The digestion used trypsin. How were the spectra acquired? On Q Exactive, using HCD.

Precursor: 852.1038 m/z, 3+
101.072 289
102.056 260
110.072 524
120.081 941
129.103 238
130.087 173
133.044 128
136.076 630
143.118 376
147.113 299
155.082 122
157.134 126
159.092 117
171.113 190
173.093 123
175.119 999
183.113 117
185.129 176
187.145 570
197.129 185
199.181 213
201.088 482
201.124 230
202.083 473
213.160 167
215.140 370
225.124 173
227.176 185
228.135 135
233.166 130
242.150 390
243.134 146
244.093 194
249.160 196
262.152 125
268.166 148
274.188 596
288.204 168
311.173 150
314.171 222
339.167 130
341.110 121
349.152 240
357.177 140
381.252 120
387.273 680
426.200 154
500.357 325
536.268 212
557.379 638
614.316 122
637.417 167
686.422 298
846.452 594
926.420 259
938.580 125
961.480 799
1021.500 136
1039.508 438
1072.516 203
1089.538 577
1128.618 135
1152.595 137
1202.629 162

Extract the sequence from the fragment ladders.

Taking the precursor at m/z 852.1038 with its charge of 3+, we get a neutral mass of 2553.290 Da.

From the C-terminus, the y series, with water plus one proton (19.018) as its origin:
y1 175.119: +156.101 = R
y2 274.188: +99.069 = V
y3 387.273: +113.085 = L/I
y4 500.357: +113.084 = L/I
y5 557.379: +57.022 = G
y6 686.422: +129.043 = E
y7 846.452: +160.030 = C(+57.02)
y8 961.480: +115.028 = D
y9 1089.538: +128.058 = Q
y10 1202.629: +113.091 = L/I
Step from the last y ion to MH+: 1351.67 = residues not identified by this step

b ions in order from the N-terminus, measured from a proton (1.007):
b 339.167: +338.160 = residues not identified by this step
b 426.200: +87.033 = S
b 926.420: +500.220 = residues not identified by this step
b 1039.508: +113.088 = L/I
b 1152.595: +113.087 = L/I

Given the precursor mass, the b ion at 1152.595 and the y ion at 1202.629 break bonds that are 200.08 apart: a gap (could be A + E, in either order)

These singly charged ions give only part of the sequence: (338.160 Da)S(500.220 Da)LL(200.08 Da)LQDC[Carbamidomethyl]EGLLVR. L is written for L/I.

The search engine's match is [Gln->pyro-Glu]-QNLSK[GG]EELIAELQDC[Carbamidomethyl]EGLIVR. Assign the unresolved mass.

[Gln->pyro-Glu]-QNL accounts for the 338.160 gap (calc. 338.159).
K[GG]EE accounts for the 500.220 gap (calc. 500.223).
AE accounts for the 200.08 gap (calc. 200.080).
The whole peptide comes to 2553.274 Da, against 2553.290 measured.

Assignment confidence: high
Annotation: 101.072 [Imm-Q]; 102.056 [Imm-E]; 133.044 [Imm-C(cam)]; 143.118 [internal GL-CO]; 157.134 [internal IA-CO]; 171.113 [internal GL]; 173.093 [internal AE-CO]; 175.119 [y_1]; 183.113 [internal LS-H2O]; 185.129 [internal IA]; 199.181 [internal LI-CO]; 201.088 [internal AE]; 201.124 [internal LS]; 213.160 [internal IV]; 215.140 [internal EL-CO]; 225.124 [internal EL-H2O]; 227.176 [internal LI]; 228.135 [internal NL]; 242.150 [internal LQ]; 243.134 [internal EL]; 244.093 [internal QD]; 274.188 [y_2]; 311.173 [a_3]; 314.171 [internal IAE]; 339.167 [b_3]; 357.177 [internal LQD]; 387.273 [y_3]; 426.200 [b_4]; 500.357 [y_4]; 536.268 [y_9-H2O²⁺]; 557.379 [y_5]; 614.316 [internal K[GG]EEL]; 686.422 [y_6]; 846.452 [y_7]; 926.420 [b_7]; 961.480 [y_8]; 1021.500 [b_8-H2O]; 1039.508 [b_8]; 1072.516 [y_9-NH3]; 1089.538 [y_9]; 1152.595 [b_9]; 1202.629 [y_10]